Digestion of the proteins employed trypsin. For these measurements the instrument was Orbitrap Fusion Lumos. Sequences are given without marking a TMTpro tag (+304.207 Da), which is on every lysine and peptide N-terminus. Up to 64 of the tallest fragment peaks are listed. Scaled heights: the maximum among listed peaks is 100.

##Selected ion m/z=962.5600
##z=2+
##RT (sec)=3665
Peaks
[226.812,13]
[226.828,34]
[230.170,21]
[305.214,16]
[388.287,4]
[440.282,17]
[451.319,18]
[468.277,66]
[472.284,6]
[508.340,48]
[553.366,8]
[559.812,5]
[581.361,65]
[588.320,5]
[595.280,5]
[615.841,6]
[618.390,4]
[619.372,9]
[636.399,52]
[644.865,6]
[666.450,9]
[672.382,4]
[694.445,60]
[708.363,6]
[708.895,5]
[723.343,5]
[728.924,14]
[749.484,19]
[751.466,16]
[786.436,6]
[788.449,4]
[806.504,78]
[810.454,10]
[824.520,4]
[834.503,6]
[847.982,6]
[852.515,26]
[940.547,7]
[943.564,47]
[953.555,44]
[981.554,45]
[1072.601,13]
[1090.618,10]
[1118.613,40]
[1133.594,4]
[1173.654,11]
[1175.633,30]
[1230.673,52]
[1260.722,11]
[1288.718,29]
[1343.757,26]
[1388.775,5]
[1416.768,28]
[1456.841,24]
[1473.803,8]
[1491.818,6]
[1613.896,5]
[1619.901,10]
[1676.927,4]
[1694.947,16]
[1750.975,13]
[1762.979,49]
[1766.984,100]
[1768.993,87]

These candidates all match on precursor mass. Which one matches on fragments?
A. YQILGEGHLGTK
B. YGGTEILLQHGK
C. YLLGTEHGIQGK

Candidate C: YLLGTEHGIQGK.

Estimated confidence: 0.99
Peak assignments: 305.214 = intact tag, 440.282 = a(1), 451.319 = y(1), 468.277 = b(1), 472.284 = y(6)^2, 508.340 = y(2), 553.366 = a(2), 559.812 = b(7)^2, 581.361 = b(2), 588.320 = b(8)^2, 615.841 = y(9)^2, 618.390 = y(3)-H2O, 619.372 = y(3)-NH3, 636.399 = y(3), 644.865 = b(9)^2, 666.450 = a(3), 672.382 = y(10)^2, 694.445 = b(3), 708.895 = b(10)^2, 728.924 = y(11)^2, 749.484 = y(4), 751.466 = b(4), 806.504 = y(5), 824.520 = a(5), 834.503 = b(5)-H2O, 852.515 = b(5), 943.564 = y(6), 953.555 = prec-H2O^2, 981.554 = b(6), 1072.601 = y(7), 1090.618 = a(7), 1118.613 = b(7), 1173.654 = y(8), 1175.633 = b(8), 1230.673 = y(9), 1260.722 = a(9), 1288.718 = b(9), 1343.757 = y(10), 1388.775 = a(10), 1416.768 = b(10), 1456.841 = y(11), 1473.803 = b(11)